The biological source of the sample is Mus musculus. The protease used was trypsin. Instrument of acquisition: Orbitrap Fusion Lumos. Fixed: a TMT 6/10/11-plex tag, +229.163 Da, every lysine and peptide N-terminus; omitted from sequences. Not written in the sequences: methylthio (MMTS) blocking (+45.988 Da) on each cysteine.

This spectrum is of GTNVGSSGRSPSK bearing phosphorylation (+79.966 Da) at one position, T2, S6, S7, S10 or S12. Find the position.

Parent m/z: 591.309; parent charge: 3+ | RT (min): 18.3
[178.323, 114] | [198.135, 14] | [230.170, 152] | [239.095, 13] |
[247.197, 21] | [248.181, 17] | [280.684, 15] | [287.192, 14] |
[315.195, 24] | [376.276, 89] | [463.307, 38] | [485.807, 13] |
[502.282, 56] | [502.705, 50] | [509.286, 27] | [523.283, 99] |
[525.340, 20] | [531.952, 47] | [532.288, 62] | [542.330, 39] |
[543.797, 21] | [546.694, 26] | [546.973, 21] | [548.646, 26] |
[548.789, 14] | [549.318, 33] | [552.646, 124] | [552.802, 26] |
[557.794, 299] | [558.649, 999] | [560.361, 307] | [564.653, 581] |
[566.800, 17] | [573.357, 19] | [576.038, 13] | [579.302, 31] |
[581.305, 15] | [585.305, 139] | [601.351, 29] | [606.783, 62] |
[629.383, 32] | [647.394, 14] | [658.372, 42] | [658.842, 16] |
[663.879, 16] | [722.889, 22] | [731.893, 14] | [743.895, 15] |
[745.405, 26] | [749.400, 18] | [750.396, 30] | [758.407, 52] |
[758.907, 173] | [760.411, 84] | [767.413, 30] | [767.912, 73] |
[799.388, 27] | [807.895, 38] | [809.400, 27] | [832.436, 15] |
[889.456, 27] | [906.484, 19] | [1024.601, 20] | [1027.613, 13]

The fragment evidence, y2 at 463.307, y3 at 560.361 and b10^2+ at 606.783, agrees with S10 but not with S12. The ions b9^2+ at 523.283, b7 at 832.436 and b8 at 889.456 fit S10 and not S7. Evidence: b9^2+ at 523.283, b6 at 745.405 and b8 at 889.456. Fits S10. Does not fit S6. The modification is located at S10, i.e. GTNVGSSGRS(ph)PSK.

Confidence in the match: almost certain
Peak labels: 230.170 = cleaved tag | 280.684 = y3^2+ | 287.192 = b1 | 315.195 = y4-H3PO4^2+ | 376.276 = y1 | 463.307 = y2 | 502.282 = b3 | 523.283 = b9^2+ | 557.794 = b10-H3PO4^2+ | 558.649 = precursor-H3PO4^3+ | 560.361 = y3 | 573.357 = a4 | 585.305 = precursor-H2O^3+ | 601.351 = b4 | 606.783 = b10^2+ | 629.383 = y4-H3PO4 | 658.372 = b5 | 745.405 = b6 | 832.436 = b7 | 889.456 = b8